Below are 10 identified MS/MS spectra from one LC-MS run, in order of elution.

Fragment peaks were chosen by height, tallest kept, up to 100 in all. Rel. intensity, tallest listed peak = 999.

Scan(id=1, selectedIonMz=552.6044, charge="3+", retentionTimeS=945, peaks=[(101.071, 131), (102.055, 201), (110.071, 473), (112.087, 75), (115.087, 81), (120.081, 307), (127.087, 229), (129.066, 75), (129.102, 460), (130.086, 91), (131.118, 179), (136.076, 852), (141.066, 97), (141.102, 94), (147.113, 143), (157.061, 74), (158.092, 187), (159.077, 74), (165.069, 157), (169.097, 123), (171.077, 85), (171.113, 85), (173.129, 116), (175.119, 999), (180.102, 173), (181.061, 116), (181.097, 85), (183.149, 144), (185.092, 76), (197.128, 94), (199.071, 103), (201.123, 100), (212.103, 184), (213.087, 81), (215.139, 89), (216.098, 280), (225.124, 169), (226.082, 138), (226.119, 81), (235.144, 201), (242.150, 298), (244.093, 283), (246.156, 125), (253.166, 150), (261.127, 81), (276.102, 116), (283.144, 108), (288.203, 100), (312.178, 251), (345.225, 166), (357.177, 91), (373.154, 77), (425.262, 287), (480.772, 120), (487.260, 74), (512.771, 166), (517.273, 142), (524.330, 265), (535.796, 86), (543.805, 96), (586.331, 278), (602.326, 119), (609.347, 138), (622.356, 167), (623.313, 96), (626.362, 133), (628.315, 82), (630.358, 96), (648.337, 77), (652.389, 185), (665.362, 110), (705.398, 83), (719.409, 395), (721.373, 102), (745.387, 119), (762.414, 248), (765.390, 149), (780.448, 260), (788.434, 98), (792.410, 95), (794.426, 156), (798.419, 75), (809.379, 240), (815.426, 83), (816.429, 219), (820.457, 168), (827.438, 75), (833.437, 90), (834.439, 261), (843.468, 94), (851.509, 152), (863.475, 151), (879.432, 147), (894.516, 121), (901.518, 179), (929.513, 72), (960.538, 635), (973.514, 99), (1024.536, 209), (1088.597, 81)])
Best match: NEIM[Oxidation]QPM[Oxidation]QQVLHR - 99%
PTMs: oxidation on M4 and oxidation on M7
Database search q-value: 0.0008
Order not shown by the fragments: N1-E2, M4-Q5, P6-M7
Peaks accounted for: 175.12 [y1+]; 312.18 [y2+]; 425.26 [y3+]; 524.33 [y4+]; 652.39 [y5+]; 780.45 [y6+]; 1024.54 [y8+]; 512.77 [y8++]; 244.09 [b2+]; 357.18 [b3+]; 158.09 [y1-NH3+]; 960.54 [y8-CH4SO+]; 480.77 [y8-CH4SO++]; 1088.60 [y9-CH4SO+]; 226.08 [b2-H2O+]; 216.10 [a2+]; 373.15 [int(M[Oxidation]QP)]; 101.07 [Imm-Q]; 102.06 [Imm-E]; 110.07 [Imm-H]; 112.09 [Imm-R-NH3]

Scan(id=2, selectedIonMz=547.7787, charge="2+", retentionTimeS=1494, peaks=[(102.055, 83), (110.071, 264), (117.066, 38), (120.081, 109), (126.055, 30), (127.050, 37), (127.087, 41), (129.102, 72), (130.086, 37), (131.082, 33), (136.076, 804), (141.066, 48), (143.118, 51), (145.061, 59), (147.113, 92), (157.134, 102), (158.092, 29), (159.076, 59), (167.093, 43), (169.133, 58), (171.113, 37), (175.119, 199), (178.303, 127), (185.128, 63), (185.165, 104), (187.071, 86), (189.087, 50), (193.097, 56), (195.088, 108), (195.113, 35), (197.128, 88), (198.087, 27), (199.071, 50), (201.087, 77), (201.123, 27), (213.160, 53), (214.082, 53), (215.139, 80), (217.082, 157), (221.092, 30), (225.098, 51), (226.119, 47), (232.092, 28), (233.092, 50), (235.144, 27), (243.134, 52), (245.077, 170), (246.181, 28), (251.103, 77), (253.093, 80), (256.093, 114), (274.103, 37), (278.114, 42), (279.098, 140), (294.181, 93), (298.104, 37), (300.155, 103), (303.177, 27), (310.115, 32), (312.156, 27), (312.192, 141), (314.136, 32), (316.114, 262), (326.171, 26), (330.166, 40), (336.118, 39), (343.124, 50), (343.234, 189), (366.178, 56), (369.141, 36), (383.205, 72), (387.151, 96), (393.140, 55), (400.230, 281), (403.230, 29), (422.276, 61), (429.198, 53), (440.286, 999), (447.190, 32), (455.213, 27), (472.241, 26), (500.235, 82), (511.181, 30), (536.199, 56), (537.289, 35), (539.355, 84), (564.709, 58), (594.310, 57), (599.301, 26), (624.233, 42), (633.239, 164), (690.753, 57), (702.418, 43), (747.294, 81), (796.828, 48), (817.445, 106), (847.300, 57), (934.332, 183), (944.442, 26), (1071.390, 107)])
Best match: GGYDYVPPVK - 99%
PTMs: none
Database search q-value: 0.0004
Order not shown by the fragments: G1-Y3
Peaks accounted for: 147.11 [y1+]; 246.18 [y2+]; 343.23 [y3+]; 440.29 [y4+]; 539.36 [y5+]; 702.42 [y6+]; 817.45 [y7+]; 278.11 [b3+]; 393.14 [b4+]; 129.10 [y1-H2O+]; 130.09 [y1-NH3+]; 422.28 [y4-H2O+]; 294.18 [int(VPP)]; 336.12 [int(GYD)]; 136.08 [Imm-Y]

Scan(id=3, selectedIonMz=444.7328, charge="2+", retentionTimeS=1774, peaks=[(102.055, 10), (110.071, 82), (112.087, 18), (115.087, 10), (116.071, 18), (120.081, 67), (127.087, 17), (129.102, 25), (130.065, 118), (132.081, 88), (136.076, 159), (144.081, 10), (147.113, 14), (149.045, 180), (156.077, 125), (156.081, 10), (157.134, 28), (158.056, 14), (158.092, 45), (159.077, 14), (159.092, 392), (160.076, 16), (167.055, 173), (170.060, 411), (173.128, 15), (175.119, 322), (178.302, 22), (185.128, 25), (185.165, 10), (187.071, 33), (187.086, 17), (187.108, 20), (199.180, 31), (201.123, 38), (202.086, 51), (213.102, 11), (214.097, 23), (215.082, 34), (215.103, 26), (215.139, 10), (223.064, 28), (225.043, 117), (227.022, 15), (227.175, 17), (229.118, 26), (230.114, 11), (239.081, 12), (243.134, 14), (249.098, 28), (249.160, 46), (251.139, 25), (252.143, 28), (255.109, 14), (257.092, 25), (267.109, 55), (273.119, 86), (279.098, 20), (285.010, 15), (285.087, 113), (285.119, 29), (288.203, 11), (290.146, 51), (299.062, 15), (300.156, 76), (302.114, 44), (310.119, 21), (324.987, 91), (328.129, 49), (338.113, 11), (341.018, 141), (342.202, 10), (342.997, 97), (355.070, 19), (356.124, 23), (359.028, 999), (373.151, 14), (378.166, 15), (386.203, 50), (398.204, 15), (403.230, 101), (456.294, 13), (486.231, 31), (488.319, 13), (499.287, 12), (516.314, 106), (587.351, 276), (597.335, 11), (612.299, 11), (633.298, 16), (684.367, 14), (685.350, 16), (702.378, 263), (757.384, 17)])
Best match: WDALIDR - 99%
PTMs: none
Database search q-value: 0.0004
Order not shown by the fragments: none
Peaks accounted for: 175.12 [y1+]; 290.15 [y2+]; 403.23 [y3+]; 516.31 [y4+]; 587.35 [y5+]; 702.38 [y6+]; 302.11 [b2+]; 373.15 [b3+]; 486.23 [b4+]; 158.09 [y1-NH3+]; 273.12 [y2-NH3+]; 386.20 [y3-NH3+]; 499.29 [y4-NH3+]; 684.37 [y6-H2O+]; 685.35 [y6-NH3+]; 300.16 [int(DAL)]; 342.20 [int(LID)]; 112.09 [Imm-R-NH3]; 159.09 [Imm-W]

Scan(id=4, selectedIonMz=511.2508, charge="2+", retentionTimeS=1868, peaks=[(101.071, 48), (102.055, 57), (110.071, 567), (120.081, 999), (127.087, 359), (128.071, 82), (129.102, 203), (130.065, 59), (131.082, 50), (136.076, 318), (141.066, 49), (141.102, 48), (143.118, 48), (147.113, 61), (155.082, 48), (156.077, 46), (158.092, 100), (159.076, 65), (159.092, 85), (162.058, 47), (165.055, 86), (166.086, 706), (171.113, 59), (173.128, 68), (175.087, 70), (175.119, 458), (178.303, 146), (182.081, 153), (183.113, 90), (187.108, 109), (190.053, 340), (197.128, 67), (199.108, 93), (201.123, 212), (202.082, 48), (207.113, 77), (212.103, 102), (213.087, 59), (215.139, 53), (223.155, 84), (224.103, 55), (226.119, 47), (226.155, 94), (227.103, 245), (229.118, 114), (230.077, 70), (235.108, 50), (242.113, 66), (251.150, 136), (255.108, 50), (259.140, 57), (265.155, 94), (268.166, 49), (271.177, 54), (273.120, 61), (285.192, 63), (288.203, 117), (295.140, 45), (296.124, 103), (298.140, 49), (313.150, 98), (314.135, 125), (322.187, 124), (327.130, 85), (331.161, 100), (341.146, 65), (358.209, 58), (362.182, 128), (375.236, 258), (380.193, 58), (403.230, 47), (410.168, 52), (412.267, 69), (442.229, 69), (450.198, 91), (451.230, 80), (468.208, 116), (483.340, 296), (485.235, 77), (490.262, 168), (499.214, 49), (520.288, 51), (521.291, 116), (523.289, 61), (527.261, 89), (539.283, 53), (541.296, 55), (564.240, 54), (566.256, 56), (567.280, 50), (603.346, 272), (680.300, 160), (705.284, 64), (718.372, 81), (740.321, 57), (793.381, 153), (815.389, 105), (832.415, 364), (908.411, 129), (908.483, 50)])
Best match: LDINDEFR - 99%
PTMs: none
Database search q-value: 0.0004
Order not shown by the fragments: none
Peaks accounted for: 175.12 [y1+]; 322.19 [y2+]; 451.23 [y3+]; 566.26 [y4+]; 680.30 [y5+]; 793.38 [y6+]; 908.41 [y7+]; 229.12 [b2+]; 158.09 [y1-NH3+]; 201.12 [a2+]; 102.06 [Imm-E]; 120.08 [Imm-F]

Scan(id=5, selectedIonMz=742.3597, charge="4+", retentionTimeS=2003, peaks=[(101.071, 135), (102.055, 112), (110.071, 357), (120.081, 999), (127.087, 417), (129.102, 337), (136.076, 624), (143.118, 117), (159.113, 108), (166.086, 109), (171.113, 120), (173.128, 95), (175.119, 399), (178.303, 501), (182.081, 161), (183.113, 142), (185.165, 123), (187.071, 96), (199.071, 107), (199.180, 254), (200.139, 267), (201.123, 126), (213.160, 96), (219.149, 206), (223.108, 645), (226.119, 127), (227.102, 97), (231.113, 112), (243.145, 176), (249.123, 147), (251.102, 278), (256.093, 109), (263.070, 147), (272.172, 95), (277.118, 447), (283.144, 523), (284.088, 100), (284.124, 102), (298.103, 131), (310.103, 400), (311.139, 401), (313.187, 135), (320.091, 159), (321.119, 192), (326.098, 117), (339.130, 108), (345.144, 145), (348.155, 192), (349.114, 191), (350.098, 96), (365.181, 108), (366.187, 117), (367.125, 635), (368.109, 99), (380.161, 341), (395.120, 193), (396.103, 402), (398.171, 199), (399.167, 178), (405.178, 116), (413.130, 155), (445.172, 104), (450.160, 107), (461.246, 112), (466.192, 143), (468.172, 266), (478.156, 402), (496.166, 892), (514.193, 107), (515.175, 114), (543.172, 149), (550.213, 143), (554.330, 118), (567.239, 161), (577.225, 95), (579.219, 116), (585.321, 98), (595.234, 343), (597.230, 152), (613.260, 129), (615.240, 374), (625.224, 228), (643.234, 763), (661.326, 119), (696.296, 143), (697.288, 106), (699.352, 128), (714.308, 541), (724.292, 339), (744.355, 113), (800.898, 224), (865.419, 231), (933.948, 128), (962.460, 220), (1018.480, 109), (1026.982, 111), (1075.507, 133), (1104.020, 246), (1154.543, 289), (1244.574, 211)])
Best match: LLDM[Oxidation]GITGPEGHELSRPEEVEAEATNR - 90%
PTMs: oxidation on M4
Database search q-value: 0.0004
Order not shown by the fragments: L1-I6, S15-R16, P17-E18, E19-E21, A22-E23, A24-N26
Peaks accounted for: 175.12 [y1+]; 461.25 [y4+]; 661.33 [y6+]; 1018.48 [y9+]; 1244.57 [y11+]; 744.36 [y13++]; 800.90 [y14++]; 865.42 [y15++]; 933.95 [y16++]; 962.46 [y17++]; 1026.98 [y18++]; 1075.51 [y19++]; 1104.02 [y20++]; 1154.54 [y21++]; 199.18 [a2+]; 102.06 [Imm-E]; 110.07 [Imm-H]

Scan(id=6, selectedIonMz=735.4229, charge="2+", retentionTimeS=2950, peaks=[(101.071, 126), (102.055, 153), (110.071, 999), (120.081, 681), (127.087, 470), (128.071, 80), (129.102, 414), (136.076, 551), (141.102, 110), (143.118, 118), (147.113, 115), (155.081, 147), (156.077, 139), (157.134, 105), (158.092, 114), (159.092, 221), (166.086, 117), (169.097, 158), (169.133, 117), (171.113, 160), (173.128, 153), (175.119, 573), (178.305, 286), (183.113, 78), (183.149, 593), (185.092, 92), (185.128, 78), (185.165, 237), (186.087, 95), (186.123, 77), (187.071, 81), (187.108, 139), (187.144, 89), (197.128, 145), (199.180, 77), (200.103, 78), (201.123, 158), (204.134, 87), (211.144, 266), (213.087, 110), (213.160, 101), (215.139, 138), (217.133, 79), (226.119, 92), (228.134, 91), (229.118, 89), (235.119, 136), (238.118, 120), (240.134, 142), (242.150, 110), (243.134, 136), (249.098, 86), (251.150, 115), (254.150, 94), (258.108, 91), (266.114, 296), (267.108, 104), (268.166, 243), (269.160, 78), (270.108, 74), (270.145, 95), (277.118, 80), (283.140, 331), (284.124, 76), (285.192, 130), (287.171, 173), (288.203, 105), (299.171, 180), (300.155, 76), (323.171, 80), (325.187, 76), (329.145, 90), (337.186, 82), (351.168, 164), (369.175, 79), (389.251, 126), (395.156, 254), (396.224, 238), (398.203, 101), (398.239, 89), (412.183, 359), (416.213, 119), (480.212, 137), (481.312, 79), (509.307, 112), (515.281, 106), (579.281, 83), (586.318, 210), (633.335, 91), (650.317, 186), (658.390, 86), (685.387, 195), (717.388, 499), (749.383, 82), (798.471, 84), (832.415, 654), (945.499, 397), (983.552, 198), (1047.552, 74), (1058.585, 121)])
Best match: LVPLGQLVAVEM[Oxidation]GK - 90%
PTMs: oxidation on M12
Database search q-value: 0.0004
Order not shown by the fragments: L1-V2, P3-L4, G5-L7
Peaks accounted for: 147.11 [y1+]; 204.13 [y2+]; 351.17 [y3+]; 480.21 [y4+]; 579.28 [y5+]; 650.32 [y6+]; 749.38 [y7+]; 1047.55 [y10+]; 213.16 [b2+]; 129.10 [y1-H2O+]; 186.12 [y2-H2O+]; 187.11 [y2-NH3+]; 287.17 [y3-CH4SO+]; 416.21 [y4-CH4SO+]; 515.28 [y5-CH4SO+]; 586.32 [y6-CH4SO+]; 685.39 [y7-CH4SO+]; 798.47 [y8-CH4SO+]; 983.55 [y10-CH4SO+]; 185.17 [a2+]; 101.07 [Imm-Q]; 102.06 [Imm-E]

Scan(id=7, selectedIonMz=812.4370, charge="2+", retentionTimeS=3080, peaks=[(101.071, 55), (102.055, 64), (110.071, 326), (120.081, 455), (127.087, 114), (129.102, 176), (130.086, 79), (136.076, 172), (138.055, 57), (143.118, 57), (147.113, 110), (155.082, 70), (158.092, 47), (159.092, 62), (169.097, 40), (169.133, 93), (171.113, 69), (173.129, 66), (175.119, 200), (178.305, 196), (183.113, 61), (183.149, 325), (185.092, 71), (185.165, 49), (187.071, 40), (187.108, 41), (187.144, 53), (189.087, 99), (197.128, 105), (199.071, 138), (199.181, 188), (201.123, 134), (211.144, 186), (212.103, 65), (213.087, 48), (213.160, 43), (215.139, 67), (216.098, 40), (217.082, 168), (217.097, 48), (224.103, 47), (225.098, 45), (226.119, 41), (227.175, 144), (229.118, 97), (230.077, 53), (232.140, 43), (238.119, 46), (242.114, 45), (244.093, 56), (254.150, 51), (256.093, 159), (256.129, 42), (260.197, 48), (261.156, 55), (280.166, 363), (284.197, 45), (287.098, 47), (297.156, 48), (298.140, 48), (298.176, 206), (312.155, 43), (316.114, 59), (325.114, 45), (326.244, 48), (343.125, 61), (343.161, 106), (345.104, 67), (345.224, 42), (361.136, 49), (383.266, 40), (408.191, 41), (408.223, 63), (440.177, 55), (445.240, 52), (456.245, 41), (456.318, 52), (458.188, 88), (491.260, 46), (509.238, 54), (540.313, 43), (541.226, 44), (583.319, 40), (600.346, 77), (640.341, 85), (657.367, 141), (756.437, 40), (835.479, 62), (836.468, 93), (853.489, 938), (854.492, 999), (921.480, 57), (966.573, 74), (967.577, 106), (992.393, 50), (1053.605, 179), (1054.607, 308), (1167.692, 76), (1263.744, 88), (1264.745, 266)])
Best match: DTGSPISIPVGPGTLGR - 99%
PTMs: none
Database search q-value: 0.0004
Order not shown by the fragments: D1-T2, G3-S4, P12-T14
Peaks accounted for: 175.12 [y1+]; 232.14 [y2+]; 345.22 [y3+]; 600.35 [y6+]; 657.37 [y7+]; 756.44 [y8+]; 853.49 [y9+]; 966.57 [y10+]; 1053.61 [y11+]; 1263.74 [y13+]; 217.08 [b2+]; 361.14 [b4+]; 458.19 [b5+]; 158.09 [y1-NH3+]; 583.32 [y6-NH3+]; 640.34 [y7-NH3+]; 835.48 [y9-H2O+]; 836.47 [y9-NH3+]; 199.07 [b2-H2O+]; 256.09 [b3-H2O+]; 343.13 [b4-H2O+]; 440.18 [b5-H2O+]; 189.09 [a2+]; 212.10 [int(GPG)]; 224.10 [int(GSP-H2O)]; 238.12 [int(PGT-H2O)]; 242.11 [int(GSP)]; 254.15 [int(PVG)]; 256.13 [int(PGT)]; 280.17 [int(SPI-H2O)]; 298.18 [int(SPI)]; 343.16 [int(TGSP)]; 408.22 [int(PVGPG)]; 854.49 [y9+ iso1]

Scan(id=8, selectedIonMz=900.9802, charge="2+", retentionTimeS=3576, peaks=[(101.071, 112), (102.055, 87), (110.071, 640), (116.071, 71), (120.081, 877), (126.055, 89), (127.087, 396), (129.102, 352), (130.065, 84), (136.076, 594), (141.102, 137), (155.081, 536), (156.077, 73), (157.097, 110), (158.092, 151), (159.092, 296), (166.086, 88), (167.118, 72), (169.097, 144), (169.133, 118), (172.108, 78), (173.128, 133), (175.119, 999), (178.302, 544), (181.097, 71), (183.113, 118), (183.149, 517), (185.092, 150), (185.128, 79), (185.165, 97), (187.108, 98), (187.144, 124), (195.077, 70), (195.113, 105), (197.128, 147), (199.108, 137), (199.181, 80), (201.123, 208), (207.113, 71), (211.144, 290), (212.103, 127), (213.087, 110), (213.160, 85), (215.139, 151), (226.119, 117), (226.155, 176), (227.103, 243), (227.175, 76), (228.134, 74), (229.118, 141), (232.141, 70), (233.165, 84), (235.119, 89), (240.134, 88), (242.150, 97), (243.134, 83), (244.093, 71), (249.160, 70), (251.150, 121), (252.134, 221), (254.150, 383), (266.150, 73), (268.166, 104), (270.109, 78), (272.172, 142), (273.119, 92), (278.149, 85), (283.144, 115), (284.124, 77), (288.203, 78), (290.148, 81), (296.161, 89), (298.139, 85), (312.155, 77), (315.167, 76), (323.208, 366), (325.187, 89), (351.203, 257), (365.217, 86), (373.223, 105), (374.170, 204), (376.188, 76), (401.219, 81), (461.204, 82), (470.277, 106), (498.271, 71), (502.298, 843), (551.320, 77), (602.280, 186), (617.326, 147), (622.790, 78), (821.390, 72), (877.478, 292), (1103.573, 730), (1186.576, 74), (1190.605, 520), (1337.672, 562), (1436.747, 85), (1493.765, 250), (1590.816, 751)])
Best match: LPPGVFSPEFIDLVDR - 99%
PTMs: none
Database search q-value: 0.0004
Order not shown by the fragments: L1-P2, P8-E9, F10-I11, L13-V14
Peaks accounted for: 175.12 [y1+]; 290.15 [y2+]; 502.30 [y4+]; 617.33 [y5+]; 877.48 [y7+]; 1103.57 [y9+]; 1190.61 [y10+]; 1337.67 [y11+]; 1436.75 [y12+]; 1493.77 [y13+]; 1590.82 [y14+]; 211.14 [b2+]; 365.22 [b4+]; 158.09 [y1-NH3+]; 273.12 [y2-NH3+]; 183.15 [a2+]; 252.13 [int(PPG)]; 254.15 [int(PGV)]; 351.20 [int(PPGV)]; 374.17 [int(PEF)]; 376.19 [int(FID)]; 401.22 [int(PGVF)]; 461.20 [int(FSPE)]; 498.27 [int(PPGVF)]; 602.28 [int(PEFID)]; 102.06 [Imm-E]; 120.08 [Imm-F]

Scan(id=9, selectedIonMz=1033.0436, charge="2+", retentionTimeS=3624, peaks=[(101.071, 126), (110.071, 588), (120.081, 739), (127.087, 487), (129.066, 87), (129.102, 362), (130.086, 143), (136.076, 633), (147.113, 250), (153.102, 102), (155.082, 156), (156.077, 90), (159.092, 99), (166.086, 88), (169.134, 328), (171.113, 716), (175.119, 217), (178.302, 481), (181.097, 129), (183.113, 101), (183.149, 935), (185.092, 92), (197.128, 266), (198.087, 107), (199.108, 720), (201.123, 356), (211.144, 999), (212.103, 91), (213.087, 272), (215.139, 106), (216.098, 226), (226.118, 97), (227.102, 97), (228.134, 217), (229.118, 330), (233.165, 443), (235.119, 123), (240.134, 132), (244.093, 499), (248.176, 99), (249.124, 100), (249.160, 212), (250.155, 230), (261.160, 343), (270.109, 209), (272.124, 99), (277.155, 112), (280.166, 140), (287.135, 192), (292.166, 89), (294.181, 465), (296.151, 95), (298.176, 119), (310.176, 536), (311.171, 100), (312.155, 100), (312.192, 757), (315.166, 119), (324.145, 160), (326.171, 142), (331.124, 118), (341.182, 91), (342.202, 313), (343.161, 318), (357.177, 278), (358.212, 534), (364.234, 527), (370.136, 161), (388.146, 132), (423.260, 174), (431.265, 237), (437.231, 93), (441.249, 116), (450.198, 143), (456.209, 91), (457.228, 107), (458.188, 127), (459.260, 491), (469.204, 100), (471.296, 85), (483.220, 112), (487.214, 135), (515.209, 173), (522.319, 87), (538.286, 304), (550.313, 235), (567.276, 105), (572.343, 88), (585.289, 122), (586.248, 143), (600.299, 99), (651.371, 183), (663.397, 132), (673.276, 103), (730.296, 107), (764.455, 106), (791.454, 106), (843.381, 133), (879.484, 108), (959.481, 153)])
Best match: TPIFLGSAGDVQDIIDLYK - 99%
PTMs: none
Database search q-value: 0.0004
Order not shown by the fragments: T1-P2, G6-D10, V11-Q12
Peaks accounted for: 147.11 [y1+]; 310.18 [y2+]; 423.26 [y3+]; 538.29 [y4+]; 651.37 [y5+]; 764.46 [y6+]; 879.48 [y7+]; 199.11 [b2+]; 312.19 [b3+]; 459.26 [b4+]; 572.34 [b5+]; 959.48 [b10+]; 129.10 [y1-H2O+]; 130.09 [y1-NH3+]; 292.17 [y2-H2O+]; 181.10 [b2-H2O+]; 294.18 [b3-H2O+]; 441.25 [b4-H2O+]; 171.11 [a2+]; 431.27 [a4+]; 198.09 [int(GSA-H2O)]; 216.10 [int(GSA)]; 244.09 [int(AGD)]; 272.12 [int(GDV)]; 331.12 [int(SAGD)]; 342.20 [int(DII)]; 343.16 [int(DVQ)]; 357.18 [int(QDI)]; 358.21 [int(PIF)]; 457.23 [int(DIID)]; 458.19 [int(DVQD)]; 471.30 [int(PIFL)]; 101.07 [Imm-Q]; 120.08 [Imm-F]; 136.08 [Imm-Y]

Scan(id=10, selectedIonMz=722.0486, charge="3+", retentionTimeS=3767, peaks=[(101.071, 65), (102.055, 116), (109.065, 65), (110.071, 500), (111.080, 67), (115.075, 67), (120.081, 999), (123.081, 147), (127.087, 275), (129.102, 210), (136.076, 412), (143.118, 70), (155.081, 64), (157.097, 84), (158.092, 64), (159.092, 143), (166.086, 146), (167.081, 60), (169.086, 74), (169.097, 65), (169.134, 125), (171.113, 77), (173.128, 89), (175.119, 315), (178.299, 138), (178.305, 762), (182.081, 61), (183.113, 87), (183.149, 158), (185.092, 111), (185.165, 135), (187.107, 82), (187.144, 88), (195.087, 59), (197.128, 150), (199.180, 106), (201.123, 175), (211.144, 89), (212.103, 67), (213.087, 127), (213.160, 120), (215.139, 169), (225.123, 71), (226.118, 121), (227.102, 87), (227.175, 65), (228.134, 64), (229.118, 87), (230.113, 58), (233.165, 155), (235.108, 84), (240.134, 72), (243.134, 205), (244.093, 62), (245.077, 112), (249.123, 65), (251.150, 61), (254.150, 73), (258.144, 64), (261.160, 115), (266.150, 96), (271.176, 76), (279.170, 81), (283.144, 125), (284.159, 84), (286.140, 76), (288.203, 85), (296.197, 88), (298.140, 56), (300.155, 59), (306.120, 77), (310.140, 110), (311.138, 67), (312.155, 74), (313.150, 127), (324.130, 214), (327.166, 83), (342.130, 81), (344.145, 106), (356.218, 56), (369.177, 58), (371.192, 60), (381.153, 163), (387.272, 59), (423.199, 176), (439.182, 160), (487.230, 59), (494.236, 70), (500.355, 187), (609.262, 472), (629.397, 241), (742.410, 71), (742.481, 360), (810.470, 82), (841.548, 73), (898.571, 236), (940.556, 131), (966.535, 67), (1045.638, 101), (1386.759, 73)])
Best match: YFSPVSPPDEFGVIELVLR - 98%
PTMs: none
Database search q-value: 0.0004
Order not shown by the fragments: Y1-F2, S3-S6, P8-E10
Peaks accounted for: 175.12 [y1+]; 288.20 [y2+]; 387.27 [y3+]; 500.36 [y4+]; 629.40 [y5+]; 742.48 [y6+]; 841.55 [y7+]; 898.57 [y8+]; 1045.64 [y9+]; 1386.76 [y12+]; 742.41 [y13++]; 311.14 [b2+]; 158.09 [y1-NH3+]; 271.18 [y2-NH3+]; 283.14 [a2+]; 266.15 [int(SPV-H2O)]; 284.16 [int(SPV)]; 310.14 [int(PPD)]; 342.13 [int(PDE)]; 356.22 [int(IEL)]; 371.19 [int(SPVS)]; 439.18 [int(PPDE)]; 102.06 [Imm-E]; 120.08 [Imm-F]; 136.08 [Imm-Y]

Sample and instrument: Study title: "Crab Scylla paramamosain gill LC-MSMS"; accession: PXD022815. Sample source (organism): Scylla paramamosain. Peptides were produced with trypsin as the protease. Spectra were acquired by HCD fragmentation; the instrument was Orbitrap Fusion Lumos.